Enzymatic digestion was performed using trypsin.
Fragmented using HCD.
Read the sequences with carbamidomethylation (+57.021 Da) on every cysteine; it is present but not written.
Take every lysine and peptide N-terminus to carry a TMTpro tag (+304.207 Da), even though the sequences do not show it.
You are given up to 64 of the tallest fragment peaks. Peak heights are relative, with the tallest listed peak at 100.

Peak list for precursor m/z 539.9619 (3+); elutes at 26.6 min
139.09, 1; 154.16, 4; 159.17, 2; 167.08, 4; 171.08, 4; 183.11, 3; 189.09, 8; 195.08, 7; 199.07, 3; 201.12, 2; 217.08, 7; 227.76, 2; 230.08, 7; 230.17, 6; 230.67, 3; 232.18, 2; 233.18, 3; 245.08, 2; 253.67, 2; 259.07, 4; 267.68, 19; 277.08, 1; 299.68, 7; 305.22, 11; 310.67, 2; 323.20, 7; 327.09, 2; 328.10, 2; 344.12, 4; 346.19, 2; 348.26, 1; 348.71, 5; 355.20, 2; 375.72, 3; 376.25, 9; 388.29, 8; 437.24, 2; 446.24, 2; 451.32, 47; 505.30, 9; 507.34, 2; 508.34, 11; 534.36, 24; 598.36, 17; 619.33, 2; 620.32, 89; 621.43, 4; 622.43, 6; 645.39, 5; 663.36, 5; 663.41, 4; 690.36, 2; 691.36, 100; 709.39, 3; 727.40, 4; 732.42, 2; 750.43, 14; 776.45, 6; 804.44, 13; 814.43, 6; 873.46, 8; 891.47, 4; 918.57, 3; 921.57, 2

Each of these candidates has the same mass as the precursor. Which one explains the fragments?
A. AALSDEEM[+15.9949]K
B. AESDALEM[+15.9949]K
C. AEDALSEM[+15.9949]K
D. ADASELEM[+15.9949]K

Answer: C, AEDALSEM[+15.9949]K.

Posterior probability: 99%
Fragment annotation:
y1: 451.32
y2: 598.36
y2 2+: 299.68
y3: 727.40
y4: 814.43
b1: 376.25
b2: 505.30
b3: 620.32
b4: 691.36
b5: 804.44
b6: 891.47
y2-CH4SO: 534.36
y2-CH4SO 2+: 267.68
y3-CH4SO: 663.41
y3-H2O: 709.39
y3-H2O 2+: 355.20
y4-CH4SO: 750.43
b6-H2O: 873.46
a1: 348.26
a4: 663.36
a5: 776.45
internal LS-H2O: 183.11
internal SE-CO: 189.09
internal SE-H2O: 199.07
internal LS: 201.12
internal SE: 217.08
internal ED: 245.08
internal EM[+15.9949]-H2O: 259.07
internal EM[+15.9949]: 277.08
intact tag: 305.22